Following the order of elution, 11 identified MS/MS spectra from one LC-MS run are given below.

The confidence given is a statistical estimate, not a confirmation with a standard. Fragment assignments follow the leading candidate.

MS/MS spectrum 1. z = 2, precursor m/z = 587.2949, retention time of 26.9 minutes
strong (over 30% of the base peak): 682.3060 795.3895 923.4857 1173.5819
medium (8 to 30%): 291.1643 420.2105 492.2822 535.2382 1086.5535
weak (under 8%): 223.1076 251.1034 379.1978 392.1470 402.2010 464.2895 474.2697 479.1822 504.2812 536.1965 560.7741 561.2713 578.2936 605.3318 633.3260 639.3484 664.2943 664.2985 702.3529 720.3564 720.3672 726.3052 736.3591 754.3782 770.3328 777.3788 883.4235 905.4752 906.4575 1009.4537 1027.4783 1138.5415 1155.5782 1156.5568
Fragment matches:
223.1076 → a2
251.1034 → b2
291.1643 → y3
379.1978 → b3
392.1470 → FDE internal
402.2010 → y4-H2O
420.2105 → y4
464.2895 → a4
474.2697 → b4-H2O
479.1822 → FDES internal
492.2822 → b4
504.2812 → KIFD internal
535.2382 → y5
578.2936 → precursor-H2O++
639.3484 → b5
664.2943 → y6-H2O
682.3060 → y6
754.3782 → b6
777.3788 → y7-H2O
795.3895 → y7
883.4235 → b7
905.4752 → y8-H2O
906.4575 → y8-NH3
923.4857 → y8
1009.4537 → b9-H2O
1027.4783 → b9
1086.5535 → y9
1173.5819 → precursor
ID: SYKIFDESGK [firm]

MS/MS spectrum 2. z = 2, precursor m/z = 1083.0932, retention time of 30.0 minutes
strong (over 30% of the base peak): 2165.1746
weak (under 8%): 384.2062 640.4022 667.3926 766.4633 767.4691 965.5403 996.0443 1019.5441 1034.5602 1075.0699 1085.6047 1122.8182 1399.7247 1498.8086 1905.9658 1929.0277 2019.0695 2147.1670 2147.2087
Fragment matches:
384.2062 → b3
667.3926 → b6
766.4633 → b7
1399.7247 → y13
1498.8086 → y14
1905.9658 → b18
1929.0277 → y18
2019.0695 → b19
2165.1746 → precursor
ID: VHFIGLVSNGGVHSHINHLK [good]

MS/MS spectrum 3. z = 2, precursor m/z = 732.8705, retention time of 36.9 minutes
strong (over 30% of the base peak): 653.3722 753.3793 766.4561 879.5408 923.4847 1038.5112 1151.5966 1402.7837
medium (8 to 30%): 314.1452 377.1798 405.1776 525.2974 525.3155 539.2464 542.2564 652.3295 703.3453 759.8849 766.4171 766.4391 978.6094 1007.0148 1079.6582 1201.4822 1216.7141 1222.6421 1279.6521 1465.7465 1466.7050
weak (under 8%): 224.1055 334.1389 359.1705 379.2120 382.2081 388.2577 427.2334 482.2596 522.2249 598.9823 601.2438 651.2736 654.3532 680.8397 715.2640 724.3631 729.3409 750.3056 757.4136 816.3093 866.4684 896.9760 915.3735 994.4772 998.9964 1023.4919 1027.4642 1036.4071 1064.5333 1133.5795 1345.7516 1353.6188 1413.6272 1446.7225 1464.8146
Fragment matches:
314.1452 → b4
427.2334 → b5
522.2249 → y4-NH3
539.2464 → y4
542.2564 → b6
652.3295 → y5
724.3631 → precursor-NH3++
753.3793 → y6
866.4684 → y7
923.4847 → y8
1038.5112 → y9
1133.5795 → y10-H2O
1151.5966 → y10
1222.6421 → y11
1279.6521 → y12
ID: NAGAIDGITINDYK [firm]

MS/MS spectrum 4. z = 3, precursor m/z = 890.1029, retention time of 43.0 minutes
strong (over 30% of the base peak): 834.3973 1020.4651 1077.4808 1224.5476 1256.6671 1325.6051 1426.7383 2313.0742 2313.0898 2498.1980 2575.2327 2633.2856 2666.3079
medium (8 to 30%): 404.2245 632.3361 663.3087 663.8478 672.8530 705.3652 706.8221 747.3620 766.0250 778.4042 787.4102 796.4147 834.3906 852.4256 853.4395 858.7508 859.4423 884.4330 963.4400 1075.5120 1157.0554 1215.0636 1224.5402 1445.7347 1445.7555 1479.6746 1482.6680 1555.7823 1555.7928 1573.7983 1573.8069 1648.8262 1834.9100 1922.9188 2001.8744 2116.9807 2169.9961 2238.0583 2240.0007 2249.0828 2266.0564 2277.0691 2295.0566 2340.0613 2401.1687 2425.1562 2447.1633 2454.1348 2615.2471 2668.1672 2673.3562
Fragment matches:
404.2245 → y3
632.3361 → y5
663.3087 → y12++
663.8478 → b12-NH3++
706.8221 → y13++
747.3620 → y6
787.4102 → b14-H2O++
796.4147 → b14++
834.3973 → y7
853.4395 → b16++
884.4330 → precursor-NH3+++
963.4400 → y8
1020.4651 → y9
1077.4808 → y10
1157.0554 → y21++
1224.5476 → y11
1256.6671 → b11
1325.6051 → y12
1426.7383 → b13-H2O
1573.7983 → b14-H2O
1648.8262 → b15
1834.9100 → b17
2295.0566 → y21-H2O
2313.0742 → y21
ID: ELIPLRGYENASTFGGESDDITQR [good]

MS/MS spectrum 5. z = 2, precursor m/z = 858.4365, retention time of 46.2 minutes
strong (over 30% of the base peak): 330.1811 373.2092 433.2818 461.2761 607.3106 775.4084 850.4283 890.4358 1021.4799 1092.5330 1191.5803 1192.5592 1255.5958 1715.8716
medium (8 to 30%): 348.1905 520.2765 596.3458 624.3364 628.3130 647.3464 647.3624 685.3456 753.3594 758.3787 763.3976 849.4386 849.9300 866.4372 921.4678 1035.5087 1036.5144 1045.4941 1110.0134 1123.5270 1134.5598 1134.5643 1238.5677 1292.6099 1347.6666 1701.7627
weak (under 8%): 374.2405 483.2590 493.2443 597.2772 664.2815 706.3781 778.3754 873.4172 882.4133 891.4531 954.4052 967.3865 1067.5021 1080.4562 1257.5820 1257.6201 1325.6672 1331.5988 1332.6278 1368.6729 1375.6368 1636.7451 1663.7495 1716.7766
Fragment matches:
330.1811 → b3-H2O
348.1905 → b3
373.2092 → y3
433.2818 → a4
461.2761 → b4
520.2765 → y4
596.3458 → a5
607.3106 → y5
624.3364 → b5
706.3781 → y6
758.3787 → y14++
763.3976 → y7
778.3754 → b7-NH3
849.4386 → precursor-H2O++
849.9300 → precursor-NH3++
850.4283 → y8
866.4372 → b8
921.4678 → y9
1035.5087 → y10
1092.5330 → y11
1238.5677 → y12-NH3
1255.5958 → y12
1325.6672 → b13-H2O
1368.6729 → y13
1715.8716 → precursor
ID: LSFIYGNASGVSFPEK [firm]

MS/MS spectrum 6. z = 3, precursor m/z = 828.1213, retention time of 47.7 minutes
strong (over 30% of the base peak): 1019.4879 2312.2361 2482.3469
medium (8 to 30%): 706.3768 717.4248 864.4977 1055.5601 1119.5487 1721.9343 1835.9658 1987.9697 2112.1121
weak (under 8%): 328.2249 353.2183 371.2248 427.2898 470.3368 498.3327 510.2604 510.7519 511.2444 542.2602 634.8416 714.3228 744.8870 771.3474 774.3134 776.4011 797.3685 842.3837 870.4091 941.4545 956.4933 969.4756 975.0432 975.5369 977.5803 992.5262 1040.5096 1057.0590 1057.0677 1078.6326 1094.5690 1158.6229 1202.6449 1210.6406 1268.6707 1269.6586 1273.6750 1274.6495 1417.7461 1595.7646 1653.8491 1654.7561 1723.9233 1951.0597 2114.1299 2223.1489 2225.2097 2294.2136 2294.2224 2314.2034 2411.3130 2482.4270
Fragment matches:
353.2183 → b4-H2O
371.2248 → b4
717.4248 → y6
744.8870 → b14-NH3++
864.4977 → y7
975.0432 → y17++
975.5369 → y17++ iso1
977.5803 → y8
1078.6326 → y9
1202.6449 → b11
1273.6750 → b12
1721.9343 → y15
1835.9658 → y16
2112.1121 → y18
2223.1489 → b20
2225.2097 → y19
2294.2224 → y20-H2O
2312.2361 → y20
2411.3130 → y21
2482.3469 → precursor
ID: AVSIYLNPTKDAMTIFSKQNLK [firm]
Likely interfering peptide: TLIVAPQTAGC(+57.02)VGVVPM(+15.99)QC(+57.02)LQVK [z=3] - b3 328.2249, b4 427.2898, b5 498.3327, b13 1268.6707, y18 1987.9697

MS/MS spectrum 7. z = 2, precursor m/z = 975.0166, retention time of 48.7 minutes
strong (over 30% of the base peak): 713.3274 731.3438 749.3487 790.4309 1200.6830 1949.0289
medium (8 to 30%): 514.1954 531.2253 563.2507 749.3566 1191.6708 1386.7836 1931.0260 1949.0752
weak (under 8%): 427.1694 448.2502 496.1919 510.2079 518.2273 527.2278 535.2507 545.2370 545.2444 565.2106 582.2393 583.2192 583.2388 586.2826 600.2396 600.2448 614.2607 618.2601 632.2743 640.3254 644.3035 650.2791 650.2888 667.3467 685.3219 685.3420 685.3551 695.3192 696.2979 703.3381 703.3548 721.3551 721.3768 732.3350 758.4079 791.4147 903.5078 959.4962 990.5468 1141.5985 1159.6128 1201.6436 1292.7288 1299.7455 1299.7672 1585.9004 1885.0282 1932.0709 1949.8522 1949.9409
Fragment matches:
535.2507 → a6
545.2370 → b6-H2O
563.2507 → b6
586.2826 → b7-CH4SO
632.2743 → b7-H2O
650.2791 → b7
685.3551 → b8-CH4SO
721.3551 → a8
731.3438 → b8-H2O
749.3487 → b8
790.4309 → y8
903.5078 → y9
959.4962 → b10
990.5468 → y10
1141.5985 → b12-H2O
1159.6128 → b12
1200.6830 → y12
1299.7455 → y13
1386.7836 → y14
1949.0289 → precursor
ID: GM(+15.99)ASSISVPISIPSSLTGTK [good]
Likely interfering peptide: ISLTNQTPGTVLYISVSR [z=2] - y4 448.2502, b7 758.4079, y11 1191.6708, y12 1292.7288

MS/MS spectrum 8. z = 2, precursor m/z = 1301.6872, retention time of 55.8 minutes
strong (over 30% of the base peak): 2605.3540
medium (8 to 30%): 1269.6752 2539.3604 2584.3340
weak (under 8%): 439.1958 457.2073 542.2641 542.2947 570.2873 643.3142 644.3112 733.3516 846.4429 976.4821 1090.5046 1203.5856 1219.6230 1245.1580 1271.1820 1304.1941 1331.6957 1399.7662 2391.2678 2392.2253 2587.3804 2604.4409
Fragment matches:
439.1958 → b5-H2O
457.2073 → b5
542.2641 → y4
542.2947 → a6
570.2873 → b6
643.3142 → y5
733.3516 → b7
846.4429 → b8
1090.5046 → b10
1203.5856 → b11
1219.6230 → b22-H2O++
1269.6752 → precursor-CH4SO++
1331.6957 → b12
1399.7662 → y12
2391.2678 → y21
ID: NPSSALYLEDLKPGVYVITFTM(+15.99)K [good]

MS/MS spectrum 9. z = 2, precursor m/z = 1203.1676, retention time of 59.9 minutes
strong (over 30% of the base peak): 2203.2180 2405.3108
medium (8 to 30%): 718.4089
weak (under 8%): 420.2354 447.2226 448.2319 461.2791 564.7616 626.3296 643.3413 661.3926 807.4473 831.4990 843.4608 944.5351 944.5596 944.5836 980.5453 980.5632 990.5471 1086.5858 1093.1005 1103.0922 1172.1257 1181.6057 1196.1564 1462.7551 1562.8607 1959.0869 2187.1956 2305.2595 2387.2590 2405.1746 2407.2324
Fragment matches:
447.2226 → b4
461.2791 → y4
643.3413 → b6
661.3926 → y6
718.4089 → y7
831.4990 → y8
843.4608 → b8
944.5836 → y9
1093.1005 → y20-H2O++
1562.8607 → y14
1959.0869 → y18
2203.2180 → y20
2405.3108 → precursor
ID: TTPFPVSIYNNNILIGTVNISK [good]

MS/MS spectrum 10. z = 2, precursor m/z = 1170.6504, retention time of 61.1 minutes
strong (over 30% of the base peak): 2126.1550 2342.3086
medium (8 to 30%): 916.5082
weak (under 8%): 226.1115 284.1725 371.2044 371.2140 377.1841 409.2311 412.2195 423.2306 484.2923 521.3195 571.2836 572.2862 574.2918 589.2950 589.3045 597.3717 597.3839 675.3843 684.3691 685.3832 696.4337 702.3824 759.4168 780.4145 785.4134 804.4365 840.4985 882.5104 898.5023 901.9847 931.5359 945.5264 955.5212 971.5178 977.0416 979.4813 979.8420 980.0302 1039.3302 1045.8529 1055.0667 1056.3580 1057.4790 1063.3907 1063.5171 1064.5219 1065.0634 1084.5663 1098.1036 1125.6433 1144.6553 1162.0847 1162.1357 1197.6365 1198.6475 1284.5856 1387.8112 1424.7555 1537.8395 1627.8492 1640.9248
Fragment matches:
284.1725 → y2
371.2044 → y3
484.2923 → y4
589.2950 → PAGVYT internal
597.3717 → y5
684.3691 → b7-H2O
696.4337 → y6
702.3824 → b7
785.4134 → b8-H2O
840.4985 → y8
898.5023 → b9-H2O
916.5082 → b9
955.5212 → y9
1055.0667 → y20-NH3++
1084.5663 → y10
1125.6433 → b11-H2O
1162.1357 → precursor-NH3++
1197.6365 → y11
1424.7555 → y13
1537.8395 → y14
1627.8492 → b16-NH3
2126.1550 → y20
ID: TLPAGVYTLNLLEDSGVIISHK [firm]

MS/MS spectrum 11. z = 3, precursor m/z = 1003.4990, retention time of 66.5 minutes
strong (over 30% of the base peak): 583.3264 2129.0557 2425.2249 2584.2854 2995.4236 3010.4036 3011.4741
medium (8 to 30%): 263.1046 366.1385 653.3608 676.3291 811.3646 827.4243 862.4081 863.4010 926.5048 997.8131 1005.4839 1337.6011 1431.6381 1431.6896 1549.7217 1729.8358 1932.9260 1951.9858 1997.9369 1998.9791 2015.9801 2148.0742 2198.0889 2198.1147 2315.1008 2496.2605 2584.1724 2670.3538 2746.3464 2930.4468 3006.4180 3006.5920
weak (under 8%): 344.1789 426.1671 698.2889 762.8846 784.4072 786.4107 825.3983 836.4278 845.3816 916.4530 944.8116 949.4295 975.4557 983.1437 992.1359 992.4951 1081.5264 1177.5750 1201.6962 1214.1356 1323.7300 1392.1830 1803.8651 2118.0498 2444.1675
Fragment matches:
263.1046 → b2
426.1671 → b3
676.3291 → y6
698.2889 → b6
762.8846 → y13-H2O++
811.3646 → b7
827.4243 → y14-NH3++
845.3816 → y7-NH3
862.4081 → y7
916.4530 → b16++
997.8131 → precursor-NH3+++
1177.5750 → y10
1431.6896 → b25++
1932.9260 → b17
2015.9801 → b18-H2O
2129.0557 → b19-H2O
2198.0889 → y19
2315.1008 → b20-H2O
2425.2249 → y21
2444.1675 → b21-H2O
2496.2605 → y22
2746.3464 → y24
ID: FDYSANIADEVIKYTTTTIWENNATK [good]

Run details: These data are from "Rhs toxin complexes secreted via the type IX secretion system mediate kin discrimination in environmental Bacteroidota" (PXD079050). Species of origin: Chryseobacterium nematophagum. Sample details: material: culture supernatant (secreted proteins); genotype: wild type; time: overnight culture; extract: TCA precipitation. Proteins were subjected to digestion with trypsin. The instrument in this experiment was timsTOF HT.